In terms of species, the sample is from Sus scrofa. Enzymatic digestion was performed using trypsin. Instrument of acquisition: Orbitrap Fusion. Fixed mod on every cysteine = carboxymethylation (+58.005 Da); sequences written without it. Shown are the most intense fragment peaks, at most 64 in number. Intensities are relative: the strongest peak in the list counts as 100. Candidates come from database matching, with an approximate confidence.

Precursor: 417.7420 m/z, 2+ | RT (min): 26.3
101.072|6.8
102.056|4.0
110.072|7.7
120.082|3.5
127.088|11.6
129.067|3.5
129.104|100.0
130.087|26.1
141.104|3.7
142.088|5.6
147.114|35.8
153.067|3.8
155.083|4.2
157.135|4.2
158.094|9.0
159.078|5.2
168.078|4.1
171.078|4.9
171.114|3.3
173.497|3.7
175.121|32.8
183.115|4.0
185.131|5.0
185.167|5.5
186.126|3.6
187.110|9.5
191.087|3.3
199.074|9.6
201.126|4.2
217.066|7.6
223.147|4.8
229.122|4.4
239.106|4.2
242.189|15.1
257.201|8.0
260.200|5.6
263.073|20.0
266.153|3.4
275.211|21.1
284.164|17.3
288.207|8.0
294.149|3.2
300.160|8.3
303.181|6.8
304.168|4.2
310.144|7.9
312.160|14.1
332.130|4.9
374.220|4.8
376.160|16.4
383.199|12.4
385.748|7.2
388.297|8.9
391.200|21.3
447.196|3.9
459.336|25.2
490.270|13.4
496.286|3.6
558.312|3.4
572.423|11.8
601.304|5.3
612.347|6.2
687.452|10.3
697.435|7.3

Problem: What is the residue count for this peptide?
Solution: Peptide length = 7 residues.

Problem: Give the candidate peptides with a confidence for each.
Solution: M[+15.9949]DLALKK
Conf.: firm

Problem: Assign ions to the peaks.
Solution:
129.104	y(1)-H2O
130.087	y(1)-NH3
147.114	y(1)
199.074	b(2)-CH4SO
257.201	y(2)-H2O
263.073	b(2)
275.211	y(2)
300.160	int. DLA
312.160	b(3)-CH4SO
376.160	b(3)
383.199	b(4)-CH4SO
385.748	parent-CH4SO^2
388.297	y(3)
447.196	b(4)
459.336	y(4)
496.286	b(5)-CH4SO
572.423	y(5)
687.452	y(6)